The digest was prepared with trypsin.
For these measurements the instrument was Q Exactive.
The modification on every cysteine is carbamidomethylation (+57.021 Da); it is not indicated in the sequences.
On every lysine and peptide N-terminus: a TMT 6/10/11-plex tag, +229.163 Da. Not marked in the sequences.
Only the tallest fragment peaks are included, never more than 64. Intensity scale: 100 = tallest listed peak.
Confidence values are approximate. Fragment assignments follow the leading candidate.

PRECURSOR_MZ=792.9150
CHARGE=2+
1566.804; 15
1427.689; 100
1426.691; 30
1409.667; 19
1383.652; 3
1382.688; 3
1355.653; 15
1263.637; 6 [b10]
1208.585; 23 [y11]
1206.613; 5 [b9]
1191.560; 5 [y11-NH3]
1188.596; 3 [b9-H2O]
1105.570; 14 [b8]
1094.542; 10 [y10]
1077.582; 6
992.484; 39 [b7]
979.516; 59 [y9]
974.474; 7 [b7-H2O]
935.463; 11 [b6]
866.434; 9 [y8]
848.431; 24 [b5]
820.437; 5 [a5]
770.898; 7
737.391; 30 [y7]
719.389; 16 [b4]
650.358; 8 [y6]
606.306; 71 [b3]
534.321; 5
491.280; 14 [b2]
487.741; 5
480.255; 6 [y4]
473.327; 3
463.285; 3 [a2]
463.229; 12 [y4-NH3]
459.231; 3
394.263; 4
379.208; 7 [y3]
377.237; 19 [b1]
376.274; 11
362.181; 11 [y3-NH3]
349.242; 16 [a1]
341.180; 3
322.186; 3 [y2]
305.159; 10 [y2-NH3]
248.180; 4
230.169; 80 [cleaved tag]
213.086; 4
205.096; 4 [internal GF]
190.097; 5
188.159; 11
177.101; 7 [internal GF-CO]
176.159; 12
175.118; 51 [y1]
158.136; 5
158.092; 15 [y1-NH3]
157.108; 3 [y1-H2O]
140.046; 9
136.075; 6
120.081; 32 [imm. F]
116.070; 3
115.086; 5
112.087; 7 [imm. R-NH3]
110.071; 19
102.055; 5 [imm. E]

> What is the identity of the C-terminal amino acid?
That is arginine (R).

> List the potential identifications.
FNDLESGITGFR
P(correct): 99%

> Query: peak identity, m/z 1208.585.
m/z 1208.585 is y11: the last 11 residues (NDLESGITGFR), charge 1+.

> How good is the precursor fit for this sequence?
The calculated m/z equals 792.9146; accordingly, the error equals +0.5 ppm.

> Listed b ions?
b1, b2, b3, b4, b5, b6, b7, b8, b9 and b10.

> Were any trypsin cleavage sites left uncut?
Zero.